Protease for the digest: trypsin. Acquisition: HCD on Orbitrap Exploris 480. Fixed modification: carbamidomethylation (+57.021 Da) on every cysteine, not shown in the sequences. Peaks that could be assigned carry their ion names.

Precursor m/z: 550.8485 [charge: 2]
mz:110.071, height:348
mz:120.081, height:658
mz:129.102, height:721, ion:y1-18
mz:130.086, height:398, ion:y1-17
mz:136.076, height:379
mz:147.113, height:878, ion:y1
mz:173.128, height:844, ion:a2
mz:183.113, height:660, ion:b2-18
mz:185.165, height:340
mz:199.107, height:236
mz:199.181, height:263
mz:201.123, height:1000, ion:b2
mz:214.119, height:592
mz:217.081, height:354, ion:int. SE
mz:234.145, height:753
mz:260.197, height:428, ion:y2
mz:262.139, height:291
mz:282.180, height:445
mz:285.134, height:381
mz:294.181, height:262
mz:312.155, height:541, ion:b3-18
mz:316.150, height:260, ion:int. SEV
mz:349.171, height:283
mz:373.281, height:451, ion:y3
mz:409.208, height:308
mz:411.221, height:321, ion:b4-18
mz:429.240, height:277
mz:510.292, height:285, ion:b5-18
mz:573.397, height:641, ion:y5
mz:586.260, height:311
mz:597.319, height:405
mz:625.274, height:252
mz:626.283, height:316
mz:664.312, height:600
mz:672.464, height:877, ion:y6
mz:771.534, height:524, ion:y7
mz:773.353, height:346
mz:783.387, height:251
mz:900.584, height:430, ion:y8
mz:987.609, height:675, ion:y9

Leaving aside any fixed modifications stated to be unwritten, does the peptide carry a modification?
No, nothing to report.

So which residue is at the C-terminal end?
K, that is, lysine.

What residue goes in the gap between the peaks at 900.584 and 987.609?
Gap of 87.025 observed, consistent with residue mass 87.032 for serine (S).

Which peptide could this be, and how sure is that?
1) LSEVVTVILK [0.99]

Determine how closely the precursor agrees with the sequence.
Against the calculated m/z of 550.8499, the error is -2.6 ppm.

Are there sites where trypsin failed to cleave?
None were missed.

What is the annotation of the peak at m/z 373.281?
The peak at m/z 373.281 is y3: the last 3 residues (ILK), charge 1+.

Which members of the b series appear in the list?
b2.